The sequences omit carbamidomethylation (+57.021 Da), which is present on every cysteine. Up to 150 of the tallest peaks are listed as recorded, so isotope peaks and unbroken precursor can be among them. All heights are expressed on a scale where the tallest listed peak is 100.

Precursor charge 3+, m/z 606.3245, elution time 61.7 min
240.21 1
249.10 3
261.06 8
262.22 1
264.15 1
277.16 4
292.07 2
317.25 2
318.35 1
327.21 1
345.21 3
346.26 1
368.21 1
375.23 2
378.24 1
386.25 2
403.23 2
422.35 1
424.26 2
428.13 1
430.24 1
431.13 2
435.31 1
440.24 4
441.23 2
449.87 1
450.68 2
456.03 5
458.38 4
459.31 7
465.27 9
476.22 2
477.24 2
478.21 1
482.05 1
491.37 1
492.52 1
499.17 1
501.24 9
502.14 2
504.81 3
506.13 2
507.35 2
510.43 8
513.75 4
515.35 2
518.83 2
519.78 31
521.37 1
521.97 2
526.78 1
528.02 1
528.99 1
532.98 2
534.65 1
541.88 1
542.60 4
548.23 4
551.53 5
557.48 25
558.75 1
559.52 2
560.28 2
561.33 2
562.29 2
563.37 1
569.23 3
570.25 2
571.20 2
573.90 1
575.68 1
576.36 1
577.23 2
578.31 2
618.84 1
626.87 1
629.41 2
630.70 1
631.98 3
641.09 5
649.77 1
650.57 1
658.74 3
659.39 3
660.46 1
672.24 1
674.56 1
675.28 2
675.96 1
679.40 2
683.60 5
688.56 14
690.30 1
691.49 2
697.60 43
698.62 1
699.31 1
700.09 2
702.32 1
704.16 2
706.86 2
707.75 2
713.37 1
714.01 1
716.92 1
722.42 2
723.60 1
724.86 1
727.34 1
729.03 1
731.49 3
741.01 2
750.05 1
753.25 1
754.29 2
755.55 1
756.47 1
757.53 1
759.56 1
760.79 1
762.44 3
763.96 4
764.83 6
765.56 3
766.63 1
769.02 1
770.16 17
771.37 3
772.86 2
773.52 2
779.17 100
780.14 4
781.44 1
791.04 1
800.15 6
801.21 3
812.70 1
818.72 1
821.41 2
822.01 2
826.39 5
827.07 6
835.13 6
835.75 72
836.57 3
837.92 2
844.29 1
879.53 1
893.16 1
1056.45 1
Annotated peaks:
- y2+, 261.06
- b5+, 501.24
- b12++, 697.60
- b12+++, 465.27
- b13++, 779.17
- b13+++, 519.78
- b14++, 835.75
- b14+++, 557.48
- b12-H2O++, 688.56
- b13-H2O++, 770.16
- b5+ M+1, 502.14
Best match: SGKIDKHLYHTLYLE
Conf.: very high, 99%
Close rivals: -
PTMs: none
Formula: C84H129N21O24
Precursor error: -0.1 ppm

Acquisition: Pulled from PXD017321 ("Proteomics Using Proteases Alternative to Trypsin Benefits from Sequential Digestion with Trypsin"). The origin of the sample is Schizosaccharomyces pombe OY26. The sample: strain: oy26; material: whole cell lysate; extract: in-gel digest with GluC. Enzymatic digestion was performed using Glu-C. Precursors were fragmented using CID; instrument: LTQ Orbitrap Elite. Low-resolution MS/MS; allow 0.5 m/z on fragment masses.